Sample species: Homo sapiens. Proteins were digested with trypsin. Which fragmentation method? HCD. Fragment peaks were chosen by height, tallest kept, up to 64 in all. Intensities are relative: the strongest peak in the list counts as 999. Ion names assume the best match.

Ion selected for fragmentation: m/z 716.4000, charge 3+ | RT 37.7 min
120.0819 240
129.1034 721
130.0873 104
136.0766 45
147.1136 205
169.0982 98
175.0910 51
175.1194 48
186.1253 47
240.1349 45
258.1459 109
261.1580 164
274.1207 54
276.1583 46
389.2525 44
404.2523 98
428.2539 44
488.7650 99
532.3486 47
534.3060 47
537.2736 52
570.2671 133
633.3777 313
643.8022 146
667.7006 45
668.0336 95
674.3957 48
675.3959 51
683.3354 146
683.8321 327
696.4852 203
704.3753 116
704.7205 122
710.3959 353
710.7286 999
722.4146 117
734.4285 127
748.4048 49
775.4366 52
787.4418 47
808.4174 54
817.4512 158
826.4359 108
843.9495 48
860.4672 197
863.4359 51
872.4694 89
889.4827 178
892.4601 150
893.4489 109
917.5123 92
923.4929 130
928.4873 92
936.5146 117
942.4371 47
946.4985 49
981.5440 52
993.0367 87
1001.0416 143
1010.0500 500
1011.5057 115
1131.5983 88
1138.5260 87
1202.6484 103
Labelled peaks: 120.0819 [F immonium], 129.1034 [y1-H2O], 130.0873 [y1-NH3], 147.1136 [y1], 169.0982 [b2-NH3], 186.1253 [b2], 258.1459 [y2-H2O], 276.1583 [y2], 404.2523 [y3], 428.2539 [b4], 532.3486 [y4], 704.3753 [b6], 710.3959 [p-H2O^3], 710.7286 [p-NH3^3], 722.4146 [y12^2], 775.4366 [y6], 808.4174 [b14^2], 817.4512 [b7], 860.4672 [y14^2], 872.4694 [b15^2], 889.4827 [y7], 936.5146 [b16^2], 981.5440 [y16^2], 1001.0416 [b17^2], 1010.0500 [y17^2], 1131.5983 [y9], 1202.6484 [y10]
Possible sequences:
#1 KGEIFELKAELNNEKKEK | 0.99
Mods: none | Molecular formula: C95H159N25O31 | Calculated monoisotopic mass: 2146.1634 Da | Protein: AP-2 complex subunit beta (AP2B1, P63010) | Position in protein: 12-29 | Measured neutral mass: 2146.178 Da | Residues whose order the peaks leave open: E3-I4, F5-E6, E10-L11, N13-E14
Looks chimeric with: GSFGAM(ox)DDPFKNK [z=2] - 261.1580 [y2], 389.2525 [y3], 633.3777 [y5], 748.4048 [y6], 863.4359 [y7], 1138.5260 [y10]